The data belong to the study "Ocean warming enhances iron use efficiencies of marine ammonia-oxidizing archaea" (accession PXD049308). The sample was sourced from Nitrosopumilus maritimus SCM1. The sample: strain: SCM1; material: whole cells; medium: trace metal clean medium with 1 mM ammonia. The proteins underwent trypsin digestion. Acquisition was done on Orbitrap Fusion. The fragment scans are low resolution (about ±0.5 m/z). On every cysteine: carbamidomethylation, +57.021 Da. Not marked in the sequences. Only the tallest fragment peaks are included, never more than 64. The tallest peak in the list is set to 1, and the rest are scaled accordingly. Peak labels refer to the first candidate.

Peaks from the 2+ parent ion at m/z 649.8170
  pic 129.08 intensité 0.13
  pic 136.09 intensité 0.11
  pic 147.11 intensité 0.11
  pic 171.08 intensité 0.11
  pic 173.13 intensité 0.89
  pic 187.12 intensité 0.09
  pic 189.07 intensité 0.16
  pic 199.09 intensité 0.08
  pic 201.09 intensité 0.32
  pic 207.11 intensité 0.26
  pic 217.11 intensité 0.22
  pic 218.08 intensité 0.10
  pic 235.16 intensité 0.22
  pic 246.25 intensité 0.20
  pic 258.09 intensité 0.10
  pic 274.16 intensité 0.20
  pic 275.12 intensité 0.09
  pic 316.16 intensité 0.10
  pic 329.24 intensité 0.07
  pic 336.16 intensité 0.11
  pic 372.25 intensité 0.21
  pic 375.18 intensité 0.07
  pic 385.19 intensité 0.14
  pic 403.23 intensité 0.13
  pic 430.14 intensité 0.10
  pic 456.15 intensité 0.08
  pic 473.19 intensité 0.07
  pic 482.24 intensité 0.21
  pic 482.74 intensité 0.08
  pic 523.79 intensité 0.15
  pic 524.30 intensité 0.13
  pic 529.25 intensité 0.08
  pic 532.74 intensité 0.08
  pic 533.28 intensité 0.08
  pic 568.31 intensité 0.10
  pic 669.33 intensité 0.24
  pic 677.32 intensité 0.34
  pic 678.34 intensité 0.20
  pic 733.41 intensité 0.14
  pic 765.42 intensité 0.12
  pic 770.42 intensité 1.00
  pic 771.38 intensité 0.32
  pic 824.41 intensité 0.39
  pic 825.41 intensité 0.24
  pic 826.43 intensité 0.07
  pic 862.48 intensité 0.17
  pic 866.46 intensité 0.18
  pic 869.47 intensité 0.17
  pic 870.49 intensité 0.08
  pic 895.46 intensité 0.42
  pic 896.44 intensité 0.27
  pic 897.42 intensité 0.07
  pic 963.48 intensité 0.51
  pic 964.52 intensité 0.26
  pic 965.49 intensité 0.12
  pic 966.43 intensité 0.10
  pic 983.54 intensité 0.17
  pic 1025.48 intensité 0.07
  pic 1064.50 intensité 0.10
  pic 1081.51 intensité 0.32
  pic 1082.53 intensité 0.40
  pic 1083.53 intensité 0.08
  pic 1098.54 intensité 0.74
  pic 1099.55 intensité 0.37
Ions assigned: 568.31 (y4) | 669.33 (y5 +T) | 770.42 (y6 +T) | 869.47 (y7 +V) | 983.54 (y8 +N) | 1098.54 (y9 +D) | 201.09 (b2 +TV) | 316.16 (b3 +D) | 430.14 (b4 +N) | 529.25 (b5 +V) | 173.13 (a2) | 136.09 (imm. Y) | 771.38 (y6 isotope) | 870.49 (y7 isotope) | 1099.55 (y9 isotope)
First choice: TVDNVTTTYER [almost certain]
Molecular formula: C54H87N15O22
Mass error: +3.4 ppm
Share of listed intensity explained: 37%
Backbone bonds with an ion: 6 of 10
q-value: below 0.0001
Stretches of unproven order: T1-V2, T8-R11